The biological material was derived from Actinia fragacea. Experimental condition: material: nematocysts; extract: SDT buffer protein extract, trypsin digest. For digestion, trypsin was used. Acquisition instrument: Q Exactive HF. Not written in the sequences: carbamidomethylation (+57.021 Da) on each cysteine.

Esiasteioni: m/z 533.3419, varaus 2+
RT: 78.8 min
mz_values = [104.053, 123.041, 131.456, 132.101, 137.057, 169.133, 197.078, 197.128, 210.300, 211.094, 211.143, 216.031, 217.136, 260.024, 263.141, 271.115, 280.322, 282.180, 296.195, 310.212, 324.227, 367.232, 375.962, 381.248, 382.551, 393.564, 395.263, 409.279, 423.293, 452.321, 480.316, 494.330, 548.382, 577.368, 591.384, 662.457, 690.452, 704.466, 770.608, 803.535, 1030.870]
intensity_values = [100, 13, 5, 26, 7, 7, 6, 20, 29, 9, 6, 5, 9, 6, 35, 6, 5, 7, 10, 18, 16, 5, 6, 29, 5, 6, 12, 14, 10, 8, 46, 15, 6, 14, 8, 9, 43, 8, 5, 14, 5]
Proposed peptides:
#1 VPVIAPILML: 0.99
Theoretical neutral mass: 1064.6668 Da; Share of listed intensity explained: 72%; Bond coverage: 8 of 9; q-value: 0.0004; From protein: AP-3 complex subunit beta (LOC116301072, A0A6P8IGS1); Termini: one end was not made by the enzyme; Order not shown by the fragments: V1-P2
Ions assigned:
- y1, 132.101
- y2, 263.141
- b2, 197.128
- b3, 296.195
- b4, 409.279
- b5, 480.316
- b6, 577.368
- b7, 690.452
- b8, 803.535
- a2, 169.133
- a5, 452.321
- a7, 662.457
- int. PI, 211.143
- int. IAP, 282.180
- int. PVI, 310.212
- int. PIL, 324.227
- int. PVIA, 381.248
- int. IAPI, 395.263
- int. PVIAPI, 591.384
- immonium M, 104.053